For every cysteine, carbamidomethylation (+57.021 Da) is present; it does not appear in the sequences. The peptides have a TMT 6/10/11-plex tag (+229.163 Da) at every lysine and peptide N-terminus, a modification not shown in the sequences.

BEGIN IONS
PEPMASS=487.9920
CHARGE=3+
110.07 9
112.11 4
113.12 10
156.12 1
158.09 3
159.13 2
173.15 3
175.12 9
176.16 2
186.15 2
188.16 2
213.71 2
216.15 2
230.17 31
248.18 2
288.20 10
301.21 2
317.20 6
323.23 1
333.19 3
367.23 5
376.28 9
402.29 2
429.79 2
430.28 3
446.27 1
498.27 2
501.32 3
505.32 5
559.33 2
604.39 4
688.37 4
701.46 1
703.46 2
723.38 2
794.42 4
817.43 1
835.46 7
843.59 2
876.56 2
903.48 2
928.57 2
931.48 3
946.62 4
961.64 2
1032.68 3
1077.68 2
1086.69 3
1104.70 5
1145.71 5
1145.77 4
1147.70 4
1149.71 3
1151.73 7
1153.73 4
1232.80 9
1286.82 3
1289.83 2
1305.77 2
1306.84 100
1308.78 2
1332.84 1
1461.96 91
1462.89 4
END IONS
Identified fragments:
mz,ion
230.17,tag ion
317.20,b1
376.28,y1
402.29,a2
429.79,b4^2
430.28,b2
501.32,b3
505.32,y2
604.39,y3
961.64,y4
1032.68,y5
1086.69,b6
1145.77,y6
1461.96,precursor
Leading candidate: SLAKVEK (confidence 90%)
Mods: only the fixed ones
Formula: C58[13C]12H123N12[15N]3O17
Monoisotopic mass: 1460.9535 Da
Explained intensity: 38%
Bonds covered: 6 of 6
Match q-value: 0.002
Protein match: Antithrombin-III (SERPINC1, P01008)
Location: 323-329
Protein's organism: Homo sapiens
Neutral mass: 1460.954 Da
Stretches of unproven order: none

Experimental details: The sample analysed here came from Homo sapiens. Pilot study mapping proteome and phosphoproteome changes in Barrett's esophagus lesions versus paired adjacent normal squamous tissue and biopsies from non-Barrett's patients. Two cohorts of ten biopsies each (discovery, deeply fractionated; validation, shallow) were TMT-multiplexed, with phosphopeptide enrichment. Conditions of this sample: material: esophageal biopsy; multiplexed: Barrett's esophagus, paired adjacent normal and non-Barrett's control biopsies. Proteolytic enzyme: trypsin. MS used: Q Exactive HF-X. Where isotope peaks gave a fragment's charge, it was converted to its singly charged m/z.